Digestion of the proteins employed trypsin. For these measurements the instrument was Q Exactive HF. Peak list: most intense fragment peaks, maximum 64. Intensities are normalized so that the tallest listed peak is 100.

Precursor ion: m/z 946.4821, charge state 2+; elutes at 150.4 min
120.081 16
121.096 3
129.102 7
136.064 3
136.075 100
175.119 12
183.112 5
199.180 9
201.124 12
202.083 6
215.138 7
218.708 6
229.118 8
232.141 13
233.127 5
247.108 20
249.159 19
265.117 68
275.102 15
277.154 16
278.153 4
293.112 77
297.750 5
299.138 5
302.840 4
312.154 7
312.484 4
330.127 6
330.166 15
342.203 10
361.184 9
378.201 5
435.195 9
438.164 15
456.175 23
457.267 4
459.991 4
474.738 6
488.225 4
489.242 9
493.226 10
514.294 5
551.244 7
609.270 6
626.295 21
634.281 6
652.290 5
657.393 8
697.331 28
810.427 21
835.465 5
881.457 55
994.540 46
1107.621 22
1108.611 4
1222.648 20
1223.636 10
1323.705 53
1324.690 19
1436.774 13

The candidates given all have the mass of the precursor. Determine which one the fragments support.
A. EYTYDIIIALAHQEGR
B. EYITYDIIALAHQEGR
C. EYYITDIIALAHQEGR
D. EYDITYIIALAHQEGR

C; EYYITDIIALAHQEGR. The matched b and y ions number 11 for A, 12 for B, 15 for C and 11 for D.

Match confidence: 0.99
Annotated peaks: 136.08 [immonium Y]; 175.12 [y1]; 201.12 [internal-DI-CO]; 215.14 [internal-IT]; 229.12 [internal-DI]; 232.14 [y2]; 249.16 [internal-YI-CO]; 265.12 [a2]; 275.10 [b2-H2O]; 277.15 [internal-YI]; 293.11 [b2]; 312.15 [internal-ITD-H2O]; 330.17 [internal-ITD]; 342.20 [internal-DII]; 361.18 [y3]; 378.20 [internal-YIT]; 438.16 [b3-H2O]; 456.18 [b3]; 489.24 [y4]; 493.23 [internal-YITD]; 551.24 [b4-H2O]; 609.27 [y5-NH3]; 626.30 [y5]; 652.29 [b5-H2O]; 697.33 [y6]; 810.43 [y7]; 881.46 [y8]; 994.54 [y9]; 1107.62 [y10]; 1222.65 [y11]; 1323.71 [y12]; 1436.77 [y13]